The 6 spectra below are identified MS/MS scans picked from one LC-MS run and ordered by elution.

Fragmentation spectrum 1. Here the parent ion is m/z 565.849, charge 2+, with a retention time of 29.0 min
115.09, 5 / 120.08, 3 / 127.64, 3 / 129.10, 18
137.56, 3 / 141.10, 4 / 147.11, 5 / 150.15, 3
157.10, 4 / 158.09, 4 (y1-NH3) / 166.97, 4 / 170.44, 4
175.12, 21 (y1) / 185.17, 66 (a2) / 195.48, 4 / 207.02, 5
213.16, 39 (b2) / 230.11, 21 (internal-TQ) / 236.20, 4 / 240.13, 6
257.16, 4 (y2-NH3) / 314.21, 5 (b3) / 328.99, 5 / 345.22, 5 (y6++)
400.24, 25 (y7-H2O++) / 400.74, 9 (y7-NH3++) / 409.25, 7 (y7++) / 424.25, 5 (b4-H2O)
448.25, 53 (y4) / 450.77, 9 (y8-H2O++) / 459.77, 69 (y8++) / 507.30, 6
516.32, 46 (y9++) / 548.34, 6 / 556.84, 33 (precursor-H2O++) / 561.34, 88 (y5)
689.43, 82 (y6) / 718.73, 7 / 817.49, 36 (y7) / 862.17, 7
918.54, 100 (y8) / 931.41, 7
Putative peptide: VLTQKLSSVR
Reliability: confident, 99%
Calculated mass: 1129.6819 Da; Explained intensity: 87%; Protein match: Thioredoxin-interacting protein (TXNIP, Q9H3M7); Location: 229-238; Species: Homo sapiens

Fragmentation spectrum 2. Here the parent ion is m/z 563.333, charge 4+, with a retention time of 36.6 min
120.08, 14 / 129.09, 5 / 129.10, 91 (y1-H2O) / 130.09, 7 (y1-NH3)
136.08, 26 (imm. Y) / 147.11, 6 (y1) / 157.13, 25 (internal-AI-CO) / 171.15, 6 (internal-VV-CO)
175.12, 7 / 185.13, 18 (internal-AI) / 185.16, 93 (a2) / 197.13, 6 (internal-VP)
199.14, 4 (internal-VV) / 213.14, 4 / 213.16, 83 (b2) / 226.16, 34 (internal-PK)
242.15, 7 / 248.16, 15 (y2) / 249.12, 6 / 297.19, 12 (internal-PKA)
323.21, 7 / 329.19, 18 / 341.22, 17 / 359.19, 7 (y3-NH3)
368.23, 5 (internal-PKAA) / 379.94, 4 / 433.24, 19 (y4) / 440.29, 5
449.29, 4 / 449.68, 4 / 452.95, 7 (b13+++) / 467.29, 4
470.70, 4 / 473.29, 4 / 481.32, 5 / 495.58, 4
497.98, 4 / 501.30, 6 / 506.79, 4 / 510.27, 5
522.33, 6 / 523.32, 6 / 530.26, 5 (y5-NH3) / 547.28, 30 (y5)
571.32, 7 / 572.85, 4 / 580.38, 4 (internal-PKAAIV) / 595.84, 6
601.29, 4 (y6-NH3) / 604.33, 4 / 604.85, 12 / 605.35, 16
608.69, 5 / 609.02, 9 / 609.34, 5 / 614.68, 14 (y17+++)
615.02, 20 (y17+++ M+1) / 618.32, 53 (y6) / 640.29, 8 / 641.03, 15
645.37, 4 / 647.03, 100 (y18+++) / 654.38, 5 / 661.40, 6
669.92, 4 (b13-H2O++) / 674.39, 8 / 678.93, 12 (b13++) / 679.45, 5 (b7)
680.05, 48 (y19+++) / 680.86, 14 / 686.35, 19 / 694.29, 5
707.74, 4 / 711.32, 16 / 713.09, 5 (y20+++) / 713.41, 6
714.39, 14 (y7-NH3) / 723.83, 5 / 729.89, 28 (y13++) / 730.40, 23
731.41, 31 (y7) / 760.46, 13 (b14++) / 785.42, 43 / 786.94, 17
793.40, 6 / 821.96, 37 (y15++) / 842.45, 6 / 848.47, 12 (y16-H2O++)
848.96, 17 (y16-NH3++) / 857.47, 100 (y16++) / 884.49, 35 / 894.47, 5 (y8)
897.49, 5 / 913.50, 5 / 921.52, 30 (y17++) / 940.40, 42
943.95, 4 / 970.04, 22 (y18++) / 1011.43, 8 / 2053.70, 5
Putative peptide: IVVPKAAIVARHTYLANGQTK
Reliability: confident, 99%
Calculated mass: 2249.3008 Da; Explained intensity: 67%; Protein match: Thioredoxin-interacting protein (TXNIP, Q9H3M7); Location: 208-228; Species: Homo sapiens

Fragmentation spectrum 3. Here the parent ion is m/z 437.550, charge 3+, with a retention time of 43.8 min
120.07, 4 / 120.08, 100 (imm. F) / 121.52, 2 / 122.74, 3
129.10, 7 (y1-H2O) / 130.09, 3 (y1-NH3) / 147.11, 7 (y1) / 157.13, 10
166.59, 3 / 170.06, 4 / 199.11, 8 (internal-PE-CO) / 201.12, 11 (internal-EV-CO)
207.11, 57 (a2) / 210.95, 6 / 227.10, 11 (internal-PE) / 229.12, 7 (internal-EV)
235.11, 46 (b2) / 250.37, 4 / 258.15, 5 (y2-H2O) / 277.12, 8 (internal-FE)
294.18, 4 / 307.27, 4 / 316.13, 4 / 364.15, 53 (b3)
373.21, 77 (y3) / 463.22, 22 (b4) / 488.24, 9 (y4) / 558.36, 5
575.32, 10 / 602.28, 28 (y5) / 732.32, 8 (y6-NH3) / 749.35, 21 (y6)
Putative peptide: SFEVVFNDPEK
Reliability: fairly confident, 90%
Calculated mass: 1309.6190 Da; Explained intensity: 88%; Protein match: Thioredoxin-interacting protein (TXNIP, Q9H3M7); Location: 9-19; Species: Homo sapiens

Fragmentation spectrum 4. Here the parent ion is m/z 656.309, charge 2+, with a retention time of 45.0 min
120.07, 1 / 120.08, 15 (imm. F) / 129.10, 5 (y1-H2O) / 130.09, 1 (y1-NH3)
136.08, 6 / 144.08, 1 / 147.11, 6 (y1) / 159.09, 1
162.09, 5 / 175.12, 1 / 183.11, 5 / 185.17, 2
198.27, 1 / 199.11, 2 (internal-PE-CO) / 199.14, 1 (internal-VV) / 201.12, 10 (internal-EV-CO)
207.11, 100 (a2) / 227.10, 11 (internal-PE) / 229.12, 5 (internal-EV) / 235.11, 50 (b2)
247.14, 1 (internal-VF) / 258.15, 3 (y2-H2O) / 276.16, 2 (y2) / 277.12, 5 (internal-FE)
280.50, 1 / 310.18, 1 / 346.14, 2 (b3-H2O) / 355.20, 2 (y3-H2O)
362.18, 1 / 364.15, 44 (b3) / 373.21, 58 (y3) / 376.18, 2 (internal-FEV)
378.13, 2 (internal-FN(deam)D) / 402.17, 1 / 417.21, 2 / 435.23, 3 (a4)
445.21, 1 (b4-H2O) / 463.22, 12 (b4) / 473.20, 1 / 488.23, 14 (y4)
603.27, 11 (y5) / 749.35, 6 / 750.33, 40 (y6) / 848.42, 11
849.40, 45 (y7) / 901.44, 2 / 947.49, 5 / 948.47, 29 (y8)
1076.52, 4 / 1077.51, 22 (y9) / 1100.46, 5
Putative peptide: SFEVVFN(deam)DPEK
Reliability: confident, 99%
Calculated mass: 1310.6030 Da; Explained intensity: 88%; Protein match: Thioredoxin-interacting protein (TXNIP, Q9H3M7); Location: 9-19; Species: Homo sapiens

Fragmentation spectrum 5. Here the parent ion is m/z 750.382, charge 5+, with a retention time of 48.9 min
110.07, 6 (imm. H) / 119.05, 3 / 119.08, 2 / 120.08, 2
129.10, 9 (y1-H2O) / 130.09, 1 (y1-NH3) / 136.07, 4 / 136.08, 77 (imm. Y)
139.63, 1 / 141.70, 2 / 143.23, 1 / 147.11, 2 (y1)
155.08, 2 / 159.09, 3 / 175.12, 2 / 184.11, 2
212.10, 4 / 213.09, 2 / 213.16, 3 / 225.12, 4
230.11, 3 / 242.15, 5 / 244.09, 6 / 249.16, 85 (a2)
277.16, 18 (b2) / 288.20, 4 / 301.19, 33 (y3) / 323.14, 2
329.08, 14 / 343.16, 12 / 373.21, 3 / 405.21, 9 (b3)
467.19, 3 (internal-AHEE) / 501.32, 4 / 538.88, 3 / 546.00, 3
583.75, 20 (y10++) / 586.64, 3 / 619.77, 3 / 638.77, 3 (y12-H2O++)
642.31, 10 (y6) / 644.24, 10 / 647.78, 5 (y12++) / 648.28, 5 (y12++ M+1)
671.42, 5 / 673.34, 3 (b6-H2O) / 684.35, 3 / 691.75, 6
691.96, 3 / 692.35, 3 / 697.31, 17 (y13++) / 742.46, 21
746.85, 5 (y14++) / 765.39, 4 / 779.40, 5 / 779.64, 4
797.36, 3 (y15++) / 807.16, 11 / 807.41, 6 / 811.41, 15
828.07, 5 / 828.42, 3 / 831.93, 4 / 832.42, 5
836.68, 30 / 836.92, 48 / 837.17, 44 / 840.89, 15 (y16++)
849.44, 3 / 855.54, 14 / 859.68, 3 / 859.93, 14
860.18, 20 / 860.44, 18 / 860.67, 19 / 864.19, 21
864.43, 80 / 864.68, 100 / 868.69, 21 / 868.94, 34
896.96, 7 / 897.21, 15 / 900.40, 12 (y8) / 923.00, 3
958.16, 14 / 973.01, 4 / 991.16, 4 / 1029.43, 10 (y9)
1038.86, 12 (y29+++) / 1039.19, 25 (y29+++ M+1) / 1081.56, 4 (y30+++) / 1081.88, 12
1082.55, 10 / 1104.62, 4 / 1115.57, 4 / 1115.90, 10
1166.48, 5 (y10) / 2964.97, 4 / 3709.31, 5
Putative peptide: YLQTQGSVYKVSRLETTISTVVGAHEEEPEDGPK
Reliability: fairly confident, 90%
Calculated mass: 3746.8639 Da; Explained intensity: 34%; Protein match: Substance-P receptor (TACR1, P25103); Location: 341-374; Species: Homo sapiens

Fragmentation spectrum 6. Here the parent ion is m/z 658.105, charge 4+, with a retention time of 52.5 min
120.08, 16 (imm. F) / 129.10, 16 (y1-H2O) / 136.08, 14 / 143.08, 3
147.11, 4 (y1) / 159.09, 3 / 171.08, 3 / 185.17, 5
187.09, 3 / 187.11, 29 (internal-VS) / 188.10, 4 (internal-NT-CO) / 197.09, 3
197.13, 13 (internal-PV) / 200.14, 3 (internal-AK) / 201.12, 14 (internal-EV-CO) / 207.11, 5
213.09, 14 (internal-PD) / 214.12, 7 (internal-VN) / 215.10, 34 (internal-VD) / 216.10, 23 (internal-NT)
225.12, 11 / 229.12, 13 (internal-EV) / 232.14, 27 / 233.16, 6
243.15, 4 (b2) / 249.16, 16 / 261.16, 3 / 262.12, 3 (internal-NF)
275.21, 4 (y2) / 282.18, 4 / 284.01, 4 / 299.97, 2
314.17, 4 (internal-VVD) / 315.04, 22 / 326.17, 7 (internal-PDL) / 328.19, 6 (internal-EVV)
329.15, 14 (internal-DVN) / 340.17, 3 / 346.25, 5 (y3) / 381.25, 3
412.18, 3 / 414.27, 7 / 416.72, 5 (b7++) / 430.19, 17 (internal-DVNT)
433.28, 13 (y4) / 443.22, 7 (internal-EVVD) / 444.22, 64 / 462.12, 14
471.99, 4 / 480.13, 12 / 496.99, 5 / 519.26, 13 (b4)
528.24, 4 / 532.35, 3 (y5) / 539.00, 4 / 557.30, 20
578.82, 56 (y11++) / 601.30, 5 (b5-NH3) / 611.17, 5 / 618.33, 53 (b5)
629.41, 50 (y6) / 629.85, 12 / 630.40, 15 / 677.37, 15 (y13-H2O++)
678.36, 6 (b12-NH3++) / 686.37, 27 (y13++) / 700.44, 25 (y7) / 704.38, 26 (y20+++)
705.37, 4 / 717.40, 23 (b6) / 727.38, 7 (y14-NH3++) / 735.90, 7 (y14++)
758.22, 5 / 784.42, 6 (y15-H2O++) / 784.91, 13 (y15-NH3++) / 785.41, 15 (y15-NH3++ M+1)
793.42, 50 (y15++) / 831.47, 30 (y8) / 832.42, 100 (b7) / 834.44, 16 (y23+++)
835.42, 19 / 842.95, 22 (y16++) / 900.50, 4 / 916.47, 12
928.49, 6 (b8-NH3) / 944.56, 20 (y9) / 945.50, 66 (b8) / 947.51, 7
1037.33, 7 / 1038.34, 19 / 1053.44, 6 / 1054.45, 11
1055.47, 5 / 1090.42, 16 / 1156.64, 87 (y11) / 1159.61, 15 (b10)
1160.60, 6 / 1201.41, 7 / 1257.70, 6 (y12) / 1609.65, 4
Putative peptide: KNFEVVDLVDVNTPDLMAPVSAKK
Reliability: confident, 99%
Calculated mass: 2628.3833 Da; Explained intensity: 70%; Protein match: Thioredoxin-interacting protein (TXNIP, Q9H3M7); Location: 141-164; Species: Homo sapiens

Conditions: The sample derives from Homo sapiens. The proteins were cleaved with trypsin. Fragmentation by HCD.